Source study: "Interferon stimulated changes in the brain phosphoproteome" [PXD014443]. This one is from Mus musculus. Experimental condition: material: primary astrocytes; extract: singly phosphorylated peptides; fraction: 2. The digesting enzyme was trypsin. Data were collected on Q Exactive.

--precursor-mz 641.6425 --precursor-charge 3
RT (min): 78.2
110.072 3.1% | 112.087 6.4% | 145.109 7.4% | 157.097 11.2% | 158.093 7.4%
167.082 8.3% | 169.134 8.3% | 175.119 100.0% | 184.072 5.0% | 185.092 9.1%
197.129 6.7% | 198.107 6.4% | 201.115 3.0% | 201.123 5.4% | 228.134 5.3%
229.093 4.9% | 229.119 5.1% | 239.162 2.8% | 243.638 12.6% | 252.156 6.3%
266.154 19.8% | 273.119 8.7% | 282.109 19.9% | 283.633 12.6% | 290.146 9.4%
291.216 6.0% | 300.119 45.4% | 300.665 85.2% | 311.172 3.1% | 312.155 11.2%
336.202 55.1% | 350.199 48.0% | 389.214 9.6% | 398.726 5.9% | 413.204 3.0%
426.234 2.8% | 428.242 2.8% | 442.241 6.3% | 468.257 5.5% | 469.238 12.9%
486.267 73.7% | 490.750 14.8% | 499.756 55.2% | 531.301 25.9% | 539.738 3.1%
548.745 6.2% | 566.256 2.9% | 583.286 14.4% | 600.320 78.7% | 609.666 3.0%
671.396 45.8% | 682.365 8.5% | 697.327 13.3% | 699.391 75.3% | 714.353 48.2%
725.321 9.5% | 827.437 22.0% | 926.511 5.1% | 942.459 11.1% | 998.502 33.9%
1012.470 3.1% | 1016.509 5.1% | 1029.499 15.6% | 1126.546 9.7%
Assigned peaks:
y1 +R	175.119
y2 +D	290.146
y3 +V	389.214
y4 +P	486.267
y4++	243.638
y6 +NN	714.353
y7 +I	827.437
y8 +D	942.459
y9 +S	1029.499
y10 +P	1126.546
b3 +(+144.10)-RTE	531.301
b3++	266.154
b8++	548.745
y1-NH3	158.093
y2-NH3	273.119
y4-H2O	468.257
y4-NH3	469.238
y5-NH3	583.286
y6-NH3	697.327
y9-NH3	1012.470
b4-H3PO4++	300.665
b5-H3PO4	699.391
b5-H3PO4++	350.199
b6-H3PO4++	398.726
b7-H3PO4++	442.241
b8-H3PO4	998.502
b8-H3PO4++	499.756
b8-H2O++	539.738
int(PS-CO)	157.097
int(PS-H2O)	167.082
int(VP-CO)	169.134
int(PS)	185.092
int(VP)	197.129
int(DI-CO)	201.123
int(IN)	228.134
int(NN)	229.093
int(DI)	229.119
int(PSD-H2O)	282.109
int(PSD)	300.119
int(NPV)	311.172
int(PVD)	312.155
int(PSDI)	413.204
immonium R-NH3	112.087
intact tag	145.109
Putative peptide: (+144.10)-RTES(+79.97)VPSDINNPVDR (high, 99%)
Error: +2.1 ppm
Matched intensity: 76%
Bonds covered: 10 of 14
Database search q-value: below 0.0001
Protein match: Kinase suppressor of Ras 1 (Ksr1, Q61097)
Protein positions: 389-403
Taxon: Mus musculus